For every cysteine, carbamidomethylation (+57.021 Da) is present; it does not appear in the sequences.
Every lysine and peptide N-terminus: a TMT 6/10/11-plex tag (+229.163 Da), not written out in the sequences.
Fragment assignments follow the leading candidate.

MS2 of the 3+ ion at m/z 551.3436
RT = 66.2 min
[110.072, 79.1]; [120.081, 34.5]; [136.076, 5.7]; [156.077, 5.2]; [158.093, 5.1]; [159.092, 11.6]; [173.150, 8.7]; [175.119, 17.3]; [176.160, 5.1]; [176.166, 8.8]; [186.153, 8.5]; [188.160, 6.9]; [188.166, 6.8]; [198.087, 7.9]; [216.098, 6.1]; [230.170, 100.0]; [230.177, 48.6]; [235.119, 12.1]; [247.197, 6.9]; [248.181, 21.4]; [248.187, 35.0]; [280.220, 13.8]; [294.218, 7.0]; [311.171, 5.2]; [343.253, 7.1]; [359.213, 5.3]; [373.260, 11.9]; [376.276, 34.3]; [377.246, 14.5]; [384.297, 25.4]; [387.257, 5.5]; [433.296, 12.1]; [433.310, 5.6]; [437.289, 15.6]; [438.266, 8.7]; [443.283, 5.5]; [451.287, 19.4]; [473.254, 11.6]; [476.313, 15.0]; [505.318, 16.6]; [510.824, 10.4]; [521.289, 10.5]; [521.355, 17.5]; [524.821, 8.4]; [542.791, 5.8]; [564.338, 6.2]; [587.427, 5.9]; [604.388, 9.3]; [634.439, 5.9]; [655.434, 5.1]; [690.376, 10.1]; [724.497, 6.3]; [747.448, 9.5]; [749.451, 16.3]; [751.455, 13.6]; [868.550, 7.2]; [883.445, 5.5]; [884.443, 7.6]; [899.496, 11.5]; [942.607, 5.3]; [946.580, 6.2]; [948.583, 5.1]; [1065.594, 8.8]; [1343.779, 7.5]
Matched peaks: 376.28 -> y1 +K, 505.32 -> y2 +E, 604.39 -> y3 +V, 751.46 -> y4 +F, 1065.59 -> y6 +WQ, 587.43 -> b1 +K, 294.22 -> b1^2, 387.26 -> b2^2 +W, 451.29 -> b3^2 +Q, 524.82 -> b4^2 +F, 120.08 -> imm F, 159.09 -> imm W, 230.17 -> cleaved tag
Hits: {"KWQFVEK": "99%"}
Mods: only the fixed ones; Formula: C71[13C]12H129N14[15N]3O17; Calculated monoisotopic mass: 1651.0066 Da; Precursor error: +1.4 ppm; Bonds covered: 6 of 6; Measured neutral mass: 1651.009 Da; Stretches of unproven order: none

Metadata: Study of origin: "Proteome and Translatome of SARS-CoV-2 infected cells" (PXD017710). The sample under study is from Homo sapiens. Sample details: run type: fraction series; material: cells; fraction: 8. Protein digestion was performed with trypsin. Acquisition: HCD on Q Exactive HF.